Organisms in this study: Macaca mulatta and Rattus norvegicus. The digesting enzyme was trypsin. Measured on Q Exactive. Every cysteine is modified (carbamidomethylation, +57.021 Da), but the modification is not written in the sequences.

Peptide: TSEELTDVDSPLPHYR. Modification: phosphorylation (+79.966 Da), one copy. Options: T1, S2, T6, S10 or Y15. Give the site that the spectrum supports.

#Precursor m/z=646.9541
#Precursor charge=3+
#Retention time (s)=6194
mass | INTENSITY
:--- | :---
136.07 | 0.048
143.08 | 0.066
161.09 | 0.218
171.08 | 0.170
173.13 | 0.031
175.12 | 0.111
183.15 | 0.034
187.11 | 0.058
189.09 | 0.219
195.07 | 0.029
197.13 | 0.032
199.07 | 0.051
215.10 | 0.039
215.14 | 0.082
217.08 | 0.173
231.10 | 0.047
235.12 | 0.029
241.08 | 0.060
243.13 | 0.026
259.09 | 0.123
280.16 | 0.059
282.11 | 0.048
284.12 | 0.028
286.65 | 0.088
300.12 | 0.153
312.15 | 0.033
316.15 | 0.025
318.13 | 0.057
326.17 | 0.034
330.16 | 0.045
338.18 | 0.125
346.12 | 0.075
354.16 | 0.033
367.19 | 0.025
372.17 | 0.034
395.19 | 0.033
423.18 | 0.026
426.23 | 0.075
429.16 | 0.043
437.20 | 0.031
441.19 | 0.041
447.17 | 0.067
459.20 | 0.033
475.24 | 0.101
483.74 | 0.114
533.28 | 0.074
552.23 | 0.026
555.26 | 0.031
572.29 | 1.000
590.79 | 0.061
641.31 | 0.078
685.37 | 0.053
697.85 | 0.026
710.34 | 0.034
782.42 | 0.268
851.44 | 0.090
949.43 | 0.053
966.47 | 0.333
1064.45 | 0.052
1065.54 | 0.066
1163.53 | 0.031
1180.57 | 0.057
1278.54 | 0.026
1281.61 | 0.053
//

The modification is assigned to S10: TSEELTDVDS(+79.97)PLPHYR. Putting the modification on S10 matches y8 at 1064.45 and y10 at 1278.54; putting it on T6 does not. On the basis of y2 at 338.18, y4 at 572.29 and y6 at 782.42, the site that fits is S10, not Y15. The ion evidence from b2 at 189.09, b3 at 318.13 and b4 at 447.17 matches a modified S10 and not a modification on S2.

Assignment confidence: almost certain, 99%
Interpreted peaks: [(175.12, "y1"), (338.18, "y2"), (475.24, "y3"), (572.29, "y4"), (286.65, "y4^2+"), (685.37, "y5"), (782.42, "y6"), (1064.45, "y8"), (1278.54, "y10"), (189.09, "b2"), (318.13, "b3"), (447.17, "b4"), (555.26, "y4-NH3"), (851.44, "y7-H3PO4"), (426.23, "y7-H3PO4^2+"), (966.47, "y8-H3PO4"), (483.74, "y8-H3PO4^2+"), (1065.54, "y9-H3PO4"), (533.28, "y9-H3PO4^2+"), (1180.57, "y10-H3PO4"), (590.79, "y10-H3PO4^2+"), (1281.61, "y11-H3PO4"), (641.31, "y11-H3PO4^2+"), (697.85, "y12-H3PO4^2+"), (171.08, "b2-H2O"), (300.12, "b3-H2O"), (429.16, "b4-H2O"), (161.09, "a2"), (187.11, "internal DV-CO"), (197.13, "internal LT-H2O"), (199.07, "internal SE-H2O"), (215.10, "internal DV"), (215.14, "internal LT"), (217.08, "internal SE"), (231.10, "internal EE-CO"), (235.12, "internal PH"), (241.08, "internal EE-H2O"), (243.13, "internal EL"), (259.09, "internal EE"), (312.15, "internal LTD-H2O"), (316.15, "internal TDV"), (330.16, "internal LTD"), (346.12, "internal SEE"), (354.16, "internal EEL-H2O"), (372.17, "internal EEL"), (459.20, "internal SEEL"), (136.07, "imm. Y")]